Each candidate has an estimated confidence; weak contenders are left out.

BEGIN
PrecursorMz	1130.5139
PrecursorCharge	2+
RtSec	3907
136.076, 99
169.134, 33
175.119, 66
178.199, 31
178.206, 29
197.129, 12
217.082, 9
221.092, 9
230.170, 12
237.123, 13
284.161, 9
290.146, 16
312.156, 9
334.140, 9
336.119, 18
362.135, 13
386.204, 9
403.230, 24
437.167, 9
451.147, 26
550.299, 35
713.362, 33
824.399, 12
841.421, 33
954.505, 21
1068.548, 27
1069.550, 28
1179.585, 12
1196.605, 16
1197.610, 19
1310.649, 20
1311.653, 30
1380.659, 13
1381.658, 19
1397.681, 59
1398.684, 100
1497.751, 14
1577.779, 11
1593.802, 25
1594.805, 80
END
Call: DTYGDDPVSNQNIQYFLDR
Conf.: firm
PTMs: none
Matched intensity: 72%
Cleavages seen: 14 of 18
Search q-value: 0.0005
Protein's organism: Mus musculus
Ion assignments:
- y(1)+, 175.119
- y(2)+, 290.146
- y(3)+, 403.230
- y(4)+, 550.299
- y(5)+, 713.362
- y(6)+, 841.421
- y(7)+, 954.505
- y(8)+, 1068.548
- y(9)+, 1196.605
- y(10)+, 1310.649
- y(11)+, 1397.681
- y(13)+, 1593.802
- b(2)+, 217.082
- b(4)+, 437.167
- y(3)-NH3+, 386.204
- y(6)-NH3+, 824.399
- y(9)-NH3+, 1179.585
- y(11)-NH3+, 1380.659
- b(3)-H2O+, 362.135
- int PV-CO, 169.134
- int PV, 197.129
- int YG, 221.092
- int PVS, 284.161
- int DPV, 312.156
- int YGD, 336.119
- int YGDD, 451.147
- imm. Y, 136.076
- y(8)+ isotope, 1069.550
- y(9)+ isotope, 1197.610
- y(10)+ isotope, 1311.653
- y(11)-NH3+ isotope, 1381.658

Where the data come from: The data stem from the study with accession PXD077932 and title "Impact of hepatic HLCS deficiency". Sample from Mus musculus. Sample conditions: run type: fraction series; material: liver; genotype: Hlcs floxed; time: 24 h fasted; tmt mix: eGFP-injected control and iCre-injected Hlcs liver knockout; fraction: 7. Proteins were digested with trypsin. Acquired on Orbitrap Fusion Lumos with HCD.